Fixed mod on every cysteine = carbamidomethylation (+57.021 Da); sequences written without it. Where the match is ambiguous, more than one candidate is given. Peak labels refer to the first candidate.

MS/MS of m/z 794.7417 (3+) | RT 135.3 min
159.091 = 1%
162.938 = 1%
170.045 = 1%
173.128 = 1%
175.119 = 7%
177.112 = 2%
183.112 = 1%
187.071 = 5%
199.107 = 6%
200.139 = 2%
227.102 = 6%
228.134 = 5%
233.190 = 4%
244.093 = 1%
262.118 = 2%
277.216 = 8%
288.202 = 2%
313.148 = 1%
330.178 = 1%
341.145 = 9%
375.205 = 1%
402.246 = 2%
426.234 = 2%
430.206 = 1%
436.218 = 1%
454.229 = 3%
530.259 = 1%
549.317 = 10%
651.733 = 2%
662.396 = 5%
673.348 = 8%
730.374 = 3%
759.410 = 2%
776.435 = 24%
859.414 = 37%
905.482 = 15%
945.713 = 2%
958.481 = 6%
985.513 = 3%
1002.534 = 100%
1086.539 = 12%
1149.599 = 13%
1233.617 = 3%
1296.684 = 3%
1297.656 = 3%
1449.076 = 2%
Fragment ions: 175.12: y1 +R, 288.20: y2 +L, 402.25: y3 +N, 549.32: y4 +F, 662.40: y5 +I, 776.44: y6 +N, 905.48: y7 +E, 1002.53: y8 +P, 1149.60: y9 +F, 1296.68: y10 +F, 673.35: b7, 730.37: b8 +G, 859.41: b9 +E, 430.21: b9^2, 958.48: b10 +V, 1086.54: b11 +Q, 1233.62: b12 +F, 759.41: y6-17, 985.51: y8-17, 187.07: internal-EG, 199.11: internal-PE-28, 200.14: internal-VQ-28, 227.10: internal-PE, 228.13: internal-VQ, 244.09: internal-EN, 262.12: internal-FN, 341.15: internal-PEN, 375.21: internal-VQF, 454.23: internal-PENI
Match: KGSTEGLGEVQFFPENIFNLR
Reliability: 0.99
PTMs: none
Elemental formula: C108H164N28O33
Monoisotopic mass: 2381.2016 Da
Bonds covered: 14 of 20
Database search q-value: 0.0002
Neutral mass: 2381.203 Da

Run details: The sample: organism: Carassius carassius. The digesting enzyme was trypsin. The instrument in this experiment was Q Exactive.